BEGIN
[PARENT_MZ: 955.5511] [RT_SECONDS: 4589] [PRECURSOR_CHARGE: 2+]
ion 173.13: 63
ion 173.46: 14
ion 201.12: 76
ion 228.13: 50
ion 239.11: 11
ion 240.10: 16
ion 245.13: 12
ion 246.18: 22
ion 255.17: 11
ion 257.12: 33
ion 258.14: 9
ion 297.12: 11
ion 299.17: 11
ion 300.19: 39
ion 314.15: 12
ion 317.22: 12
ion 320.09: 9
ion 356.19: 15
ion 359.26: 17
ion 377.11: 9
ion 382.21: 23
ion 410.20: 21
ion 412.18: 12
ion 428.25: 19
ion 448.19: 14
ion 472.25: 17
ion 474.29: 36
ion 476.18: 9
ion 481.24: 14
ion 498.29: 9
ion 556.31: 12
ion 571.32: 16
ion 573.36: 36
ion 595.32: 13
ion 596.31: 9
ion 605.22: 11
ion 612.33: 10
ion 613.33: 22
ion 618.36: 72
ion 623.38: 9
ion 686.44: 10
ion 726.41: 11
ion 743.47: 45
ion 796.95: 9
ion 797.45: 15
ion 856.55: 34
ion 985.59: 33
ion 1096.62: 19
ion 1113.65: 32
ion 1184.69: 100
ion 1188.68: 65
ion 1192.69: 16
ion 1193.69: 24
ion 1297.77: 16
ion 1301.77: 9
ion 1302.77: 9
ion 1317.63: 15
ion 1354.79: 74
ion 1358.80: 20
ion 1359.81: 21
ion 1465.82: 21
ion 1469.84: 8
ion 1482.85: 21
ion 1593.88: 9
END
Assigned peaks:
246.18	y2 +VK
359.26	y3 +I
474.29	y4 +D
573.36	y5 +V
686.44	y6 +I
743.47	y7 +G
856.55	y8 +L
985.59	y9 +E
1113.65	y10 +Q
1184.69	y11 +A
1297.77	y12 +I
1354.79	y13 +G
1482.85	y14 +Q
201.12	b2 +SL
300.19	b3 +V
428.25	b4 +Q
556.31	b5 +Q
613.33	b6 +G
726.41	b7 +I
797.45	b8 +A
1096.62	y10-NH3
1465.82	y14-NH3
1593.88	y15-NH3
796.95	y15-H2O 2+
595.32	b6-H2O
596.31	b6-NH3
173.13	a2
228.13	int(VQ)
257.12	int(QQ)
299.17	int(QGI)
314.15	int(QQG)
356.19	int(VQQ)
ID: SLVQQGIAQELGIVDIVK, 0.99
PTMs: none; Calculated monoisotopic mass: 1909.0884 Da; Error: -0.4 ppm; Matched intensity: 63%; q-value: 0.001; Measured neutral mass: 1909.088 Da; Order not fixed by the main ion series: S1-L2, V17-K18

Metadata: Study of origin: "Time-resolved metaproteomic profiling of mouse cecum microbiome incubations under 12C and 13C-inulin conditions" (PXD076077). Proteolysis was carried out with trypsin. Note that the data were acquired on Orbitrap Fusion with HCD fragmentation.